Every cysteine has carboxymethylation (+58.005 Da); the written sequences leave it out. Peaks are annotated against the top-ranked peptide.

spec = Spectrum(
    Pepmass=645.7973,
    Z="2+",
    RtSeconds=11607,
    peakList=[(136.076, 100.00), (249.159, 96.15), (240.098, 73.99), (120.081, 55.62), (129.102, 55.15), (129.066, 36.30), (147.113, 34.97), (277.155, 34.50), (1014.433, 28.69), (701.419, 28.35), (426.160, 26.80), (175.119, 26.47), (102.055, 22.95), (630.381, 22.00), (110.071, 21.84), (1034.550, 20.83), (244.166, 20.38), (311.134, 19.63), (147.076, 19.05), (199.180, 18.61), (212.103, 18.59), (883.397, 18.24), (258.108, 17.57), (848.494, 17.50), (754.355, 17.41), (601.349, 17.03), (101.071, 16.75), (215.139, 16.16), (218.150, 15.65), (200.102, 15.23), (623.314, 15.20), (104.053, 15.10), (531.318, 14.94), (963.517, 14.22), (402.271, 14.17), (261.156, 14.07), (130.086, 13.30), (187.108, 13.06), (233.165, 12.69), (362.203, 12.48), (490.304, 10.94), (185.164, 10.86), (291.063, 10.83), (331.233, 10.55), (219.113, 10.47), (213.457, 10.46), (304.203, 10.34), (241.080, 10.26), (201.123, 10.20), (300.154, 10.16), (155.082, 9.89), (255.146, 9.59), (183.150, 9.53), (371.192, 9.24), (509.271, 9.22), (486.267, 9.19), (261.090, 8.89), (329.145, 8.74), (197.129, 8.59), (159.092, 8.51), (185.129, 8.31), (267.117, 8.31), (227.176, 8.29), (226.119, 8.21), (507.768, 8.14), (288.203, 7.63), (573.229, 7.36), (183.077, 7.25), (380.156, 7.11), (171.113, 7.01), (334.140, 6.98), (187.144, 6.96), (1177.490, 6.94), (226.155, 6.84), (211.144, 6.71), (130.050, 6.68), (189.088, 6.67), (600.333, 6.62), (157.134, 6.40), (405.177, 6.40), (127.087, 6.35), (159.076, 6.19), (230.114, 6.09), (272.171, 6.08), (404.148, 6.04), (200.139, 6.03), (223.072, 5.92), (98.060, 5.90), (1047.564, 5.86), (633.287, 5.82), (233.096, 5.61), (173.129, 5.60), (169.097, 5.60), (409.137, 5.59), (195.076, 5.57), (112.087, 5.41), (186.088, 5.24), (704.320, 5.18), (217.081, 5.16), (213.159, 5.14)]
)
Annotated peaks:
y1 +K	147.113
y2 +N	261.156
y3 +T	362.203
y4 +F	509.271
y5 +N	623.314
y6 +M	754.355
y7 +E	883.397
y8 +M	1014.433
b2 +IY	277.155
y1-H2O	129.102
y1-NH3	130.086
a2	249.159
immonium E	102.055
immonium M	104.053
immonium F	120.081
immonium Y	136.076
Proposed peptide: IYMEMNFTNK [high, 99%]
PTMs: none
Theoretical neutral mass: 1289.5784 Da
Precursor mass error: +1.3 ppm
Matched intensity: 36%
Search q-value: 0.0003

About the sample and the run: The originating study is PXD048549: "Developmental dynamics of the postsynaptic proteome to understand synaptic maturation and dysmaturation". The study covers Callithrix jacchus and Mus musculus. Sample details: health: normal; time: adult; extract: postsynaptic density fraction. Peptides were generated by digestion with trypsin. Instrument: Q Exactive HF-X; fragmentation: HCD.